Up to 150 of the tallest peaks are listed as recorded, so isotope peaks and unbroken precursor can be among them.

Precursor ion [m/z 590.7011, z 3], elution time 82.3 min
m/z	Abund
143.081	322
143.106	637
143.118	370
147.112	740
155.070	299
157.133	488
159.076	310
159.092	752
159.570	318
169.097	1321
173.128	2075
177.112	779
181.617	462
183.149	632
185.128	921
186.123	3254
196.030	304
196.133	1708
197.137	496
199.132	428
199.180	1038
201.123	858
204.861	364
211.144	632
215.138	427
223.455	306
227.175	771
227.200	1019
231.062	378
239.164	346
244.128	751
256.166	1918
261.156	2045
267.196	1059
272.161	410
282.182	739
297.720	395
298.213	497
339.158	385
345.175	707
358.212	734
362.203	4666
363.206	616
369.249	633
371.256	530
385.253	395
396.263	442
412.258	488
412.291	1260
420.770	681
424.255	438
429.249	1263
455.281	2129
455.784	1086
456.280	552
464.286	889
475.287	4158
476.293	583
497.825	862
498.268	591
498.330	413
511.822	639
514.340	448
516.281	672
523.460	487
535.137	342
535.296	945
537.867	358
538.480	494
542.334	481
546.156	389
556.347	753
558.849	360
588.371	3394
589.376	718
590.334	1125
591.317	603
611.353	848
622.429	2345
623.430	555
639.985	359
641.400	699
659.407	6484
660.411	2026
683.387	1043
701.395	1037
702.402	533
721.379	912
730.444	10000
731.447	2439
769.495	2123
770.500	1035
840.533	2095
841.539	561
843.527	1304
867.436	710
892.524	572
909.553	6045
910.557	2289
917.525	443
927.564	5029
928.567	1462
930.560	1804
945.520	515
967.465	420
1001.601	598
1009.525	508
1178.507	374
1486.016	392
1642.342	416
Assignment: ILK[Carbamidomethyl]PLFASIAALITNK
P(correct): 80%
Lower-ranked matches: [Carbamidomethyl]-ILKPLFASIAALITNK, 10%
The site of the modification is ambiguous.
Protein's organism: Drosophila melanogaster
Explained peaks, assuming the first:
int(AA): 143.081
y1+: 147.112
int(IA-CO): 157.133
int(AS): 159.076
int(SI-CO): 173.128
int(PL-CO): 183.149
int(IA): 185.128
a2+: 199.180
int(SI): 201.123
int(PL): 211.144
int(IT): 215.138
b2+: 227.175
y2-NH3+: 244.128
int(IAA): 256.166
y2+: 261.156
int(ASI): 272.161
int(ALI): 298.213
y3-NH3+: 345.175
int(PLF): 358.212
y3+: 362.203
y3+ isotope: 363.206
int(IAAL): 369.249
b6++: 385.253
int(LK[Carbamidomethyl]P): 396.263
b7-NH3++: 412.258
b3+: 412.291
b7++: 420.770
int(PLFA): 429.249
b8-H2O++: 455.281
b8-H2O++ isotope: 455.784
b8++: 464.286
y4+: 475.287
y4+ isotope: 476.293
b9-H2O++: 511.822
int(PLFAS): 516.281
b10++: 556.347
y5+: 588.371
y5+ isotope: 589.376
b5+: 622.429
b5+ isotope: 623.430
y6-H2O+: 641.400
y6+: 659.407
y6+ isotope: 660.411
y7+: 730.444
y7+ isotope: 731.447
b6+: 769.495
b6+ isotope: 770.500
b7+: 840.533
b7+ isotope: 841.539
y8+: 843.527
b8-H2O+: 909.553
b8-H2O+ isotope: 910.557
b8+: 927.564
b8+ isotope: 928.567
y9+: 930.560
y10+: 1001.601

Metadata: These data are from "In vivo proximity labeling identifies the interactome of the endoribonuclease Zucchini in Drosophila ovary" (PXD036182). Source species: Drosophila melanogaster. Conditions of this sample: material: ovary; extract: streptavidin-enriched biotinylated peptides. Digestion: trypsin. The spectra come from Orbitrap Eclipse, and fragmentation was by HCD.